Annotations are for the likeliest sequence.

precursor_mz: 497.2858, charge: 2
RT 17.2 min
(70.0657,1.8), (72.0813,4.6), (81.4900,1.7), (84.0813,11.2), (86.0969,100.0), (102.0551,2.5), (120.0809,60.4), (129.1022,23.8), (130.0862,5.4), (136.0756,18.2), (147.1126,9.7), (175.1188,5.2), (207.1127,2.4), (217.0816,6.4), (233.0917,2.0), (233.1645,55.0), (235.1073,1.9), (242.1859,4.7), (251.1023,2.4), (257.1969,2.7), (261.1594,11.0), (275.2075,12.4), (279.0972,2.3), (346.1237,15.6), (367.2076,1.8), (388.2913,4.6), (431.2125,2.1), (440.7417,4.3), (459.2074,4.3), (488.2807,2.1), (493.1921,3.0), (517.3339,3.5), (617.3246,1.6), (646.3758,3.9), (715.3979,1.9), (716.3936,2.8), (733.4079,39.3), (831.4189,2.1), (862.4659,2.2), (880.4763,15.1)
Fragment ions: 84.0813: imm(K-NH3) | 86.0969: imm(L/I) | 102.0551: imm(E) | 120.0809: imm(F) | 129.1022: y1-H2O | 130.0862: y1-NH3 | 147.1126: y1 | 207.1127: internal FS-CO | 217.0816: internal SE | 233.1645: a2 | 235.1073: internal FS | 242.1859: internal IK | 257.1969: y2-H2O | 261.1594: b2 | 275.2075: y2 | 346.1237: internal SEE | 367.2076: y6^2 | 388.2913: y3 | 440.7417: y7^2 | 459.2074: internal SEEI | 488.2807: p-H2O^2 | 493.1921: internal FSEE | 517.3339: y4 | 646.3758: y5 | 715.3979: y6-H2O | 733.4079: y6 | 862.4659: y7-H2O | 880.4763: y7
Proposed peptides:
- LFSEEIKK - 99%
Modifications: none | Elemental formula: C46H76N10O14 | Cleavages seen: 7 of 7 | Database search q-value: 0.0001 | Protein: Phosphoglycerate kinase (pgk, L7VTZ3) | Residues: 306-313

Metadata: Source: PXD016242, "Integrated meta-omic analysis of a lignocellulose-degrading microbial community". The sample: organism: SEM1b microbial consortium (Ruminiclostridium thermocellum, Coprothermobacter proteolyticus, Methanothermobacter thermautotrophicus and others); material: cells from culture; medium: spruce cellulose medium; time: 23 h. Proteins were digested with trypsin. Instrument: Q Exactive (fragmentation by HCD).